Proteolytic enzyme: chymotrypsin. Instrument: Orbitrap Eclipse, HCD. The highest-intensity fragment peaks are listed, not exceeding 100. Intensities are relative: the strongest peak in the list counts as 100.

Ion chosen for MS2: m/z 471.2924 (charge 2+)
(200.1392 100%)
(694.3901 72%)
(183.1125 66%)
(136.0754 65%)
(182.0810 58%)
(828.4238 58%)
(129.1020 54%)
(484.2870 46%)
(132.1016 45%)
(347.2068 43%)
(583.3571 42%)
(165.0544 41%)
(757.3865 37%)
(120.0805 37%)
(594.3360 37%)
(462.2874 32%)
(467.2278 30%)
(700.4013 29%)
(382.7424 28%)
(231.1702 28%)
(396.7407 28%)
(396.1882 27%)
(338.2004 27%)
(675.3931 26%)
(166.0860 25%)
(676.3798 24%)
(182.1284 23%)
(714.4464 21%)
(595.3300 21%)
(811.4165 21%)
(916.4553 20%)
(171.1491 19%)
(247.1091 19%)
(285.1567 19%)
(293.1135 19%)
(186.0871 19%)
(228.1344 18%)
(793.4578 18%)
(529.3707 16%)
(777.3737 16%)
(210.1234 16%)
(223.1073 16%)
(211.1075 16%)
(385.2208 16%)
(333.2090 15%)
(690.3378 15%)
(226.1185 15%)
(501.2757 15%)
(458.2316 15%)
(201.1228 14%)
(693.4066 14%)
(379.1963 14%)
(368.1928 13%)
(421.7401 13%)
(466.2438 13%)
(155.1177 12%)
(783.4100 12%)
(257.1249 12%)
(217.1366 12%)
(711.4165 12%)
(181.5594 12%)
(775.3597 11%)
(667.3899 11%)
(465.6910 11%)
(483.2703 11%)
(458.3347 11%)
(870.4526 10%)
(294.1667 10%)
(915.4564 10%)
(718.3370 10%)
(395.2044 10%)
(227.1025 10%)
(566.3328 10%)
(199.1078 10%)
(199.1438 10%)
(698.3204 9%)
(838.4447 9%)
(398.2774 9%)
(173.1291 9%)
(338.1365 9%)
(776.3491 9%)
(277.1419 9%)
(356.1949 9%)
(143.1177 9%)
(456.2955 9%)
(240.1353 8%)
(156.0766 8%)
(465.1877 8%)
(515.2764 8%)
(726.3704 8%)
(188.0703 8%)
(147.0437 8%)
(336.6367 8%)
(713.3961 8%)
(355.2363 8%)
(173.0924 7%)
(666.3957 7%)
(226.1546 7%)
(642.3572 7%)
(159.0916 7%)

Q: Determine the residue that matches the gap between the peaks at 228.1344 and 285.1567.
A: The two peaks differ by 57.0223; this matches glycine (G), residue mass 57.0215.

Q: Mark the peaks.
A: 132.10 = y1; 231.17 = y2; 458.33 = y4; 529.37 = y5; 714.45 = y7; 228.13 = b2; 285.16 = b3; 711.42 = b7; 210.12 = b2-H2O; 211.11 = b2-NH3; 395.20 = b4-H2O; 396.19 = b4-NH3; 466.24 = b5-H2O; 467.23 = b5-NH3; 594.34 = b6-H2O; 693.41 = b7-H2O; 694.39 = b7-NH3; 347.21 = b7-H2O²⁺; 793.46 = b8-NH3; 396.74 = b8-H2O²⁺; 200.14 = a2; 462.29 = prec-H2O²⁺; 257.12 = int(GQA); 356.19 = int(VGQA); 385.22 = int(GQAK); 398.28 = int(AKVV)

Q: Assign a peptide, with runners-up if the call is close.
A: QVGQAKVVL 99%